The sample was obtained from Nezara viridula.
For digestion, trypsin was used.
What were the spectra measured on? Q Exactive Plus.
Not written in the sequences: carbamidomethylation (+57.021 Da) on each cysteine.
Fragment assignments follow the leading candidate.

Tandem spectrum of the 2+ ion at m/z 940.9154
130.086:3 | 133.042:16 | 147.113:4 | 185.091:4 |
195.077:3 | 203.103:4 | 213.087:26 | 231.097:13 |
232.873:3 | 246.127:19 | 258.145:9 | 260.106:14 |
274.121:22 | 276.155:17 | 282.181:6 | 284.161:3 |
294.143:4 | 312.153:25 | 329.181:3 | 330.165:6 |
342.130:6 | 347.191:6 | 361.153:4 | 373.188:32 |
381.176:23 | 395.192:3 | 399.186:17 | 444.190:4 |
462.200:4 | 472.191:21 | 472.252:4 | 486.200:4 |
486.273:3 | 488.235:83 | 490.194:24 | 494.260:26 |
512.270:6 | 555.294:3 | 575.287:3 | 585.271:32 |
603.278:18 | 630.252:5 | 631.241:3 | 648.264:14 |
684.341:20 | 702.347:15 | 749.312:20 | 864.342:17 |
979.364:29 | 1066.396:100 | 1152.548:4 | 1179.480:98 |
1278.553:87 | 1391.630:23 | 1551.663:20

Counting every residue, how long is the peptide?
16 residues long.

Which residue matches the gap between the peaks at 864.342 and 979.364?
The interval measures 115.022 and matches aspartate (D), residue mass 115.027.

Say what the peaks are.
147.11 = y1 +K, 276.16 = y2 +E, 488.24 = y4 +PD, 648.26 = y5 +C, 749.31 = y6 +T, 864.34 = y7 +D, 979.36 = y8 +D, 1066.40 = y9 +S, 1179.48 = y10 +L, 1278.55 = y11 +V, 1391.63 = y12 +I, 1551.66 = y13 +C, 231.10 = b2 +ET, 330.17 = b3 +V, 490.19 = b4 +C, 603.28 = b5 +I, 702.35 = b6 +V, 130.09 = y1-NH3, 258.15 = y2-H2O, 630.25 = y5-H2O, 631.24 = y5-NH3, 213.09 = b2-H2O, 312.15 = b3-H2O, 585.27 = b5-H2O, 684.34 = b6-H2O, 203.10 = a2, 462.20 = a4, 575.29 = a5, 246.13 = int. CI-CO, 260.11 = int. VC, 274.12 = int. CI, 342.13 = int. PDE, 361.15 = int. TVC, 373.19 = int. VCI, 486.27 = int. CIVL, 133.04 = imm C(cam)

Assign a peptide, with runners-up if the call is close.
ETVCIVLSDDTCPDEK [0.99]